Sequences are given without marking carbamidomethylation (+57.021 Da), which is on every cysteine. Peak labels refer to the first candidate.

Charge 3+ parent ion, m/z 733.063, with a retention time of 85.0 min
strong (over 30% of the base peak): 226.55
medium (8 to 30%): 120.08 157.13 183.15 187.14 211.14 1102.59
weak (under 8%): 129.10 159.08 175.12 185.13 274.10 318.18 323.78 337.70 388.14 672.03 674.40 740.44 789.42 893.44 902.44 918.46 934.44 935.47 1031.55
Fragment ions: 175.12 -> y1 +R | 674.40 -> y6 | 337.70 -> y6 2+ | 789.42 -> y7 +N[+0.9840] | 918.46 -> y8 +E | 1031.55 -> y9 +I | 1102.59 -> y10 +A | 185.13 -> b2 +AL | 893.44 -> y16-NH3 2+ | 157.13 -> a2 | 388.14 -> internal EEE
Likeliest peptide: ALPIEEELSLAIEN[+0.9840]GKINSR - 90%
Modifications: deamidation on N14 | Theoretical neutral mass: 2196.1638 Da | Share of listed intensity explained: 27% | Backbone bonds with an ion: 7 of 19 | Protein: Elongation factor 2 (FOMPIDRAFT_1023239, S8E972) | Measured neutral mass: 2196.167 Da | Order not shown by the fragments: A1-L2, P3-L10, G15-S19

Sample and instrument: The origin of the sample is Fomitopsis pinicola. Digestion enzyme: trypsin. Spectra were acquired on Orbitrap Exploris 480.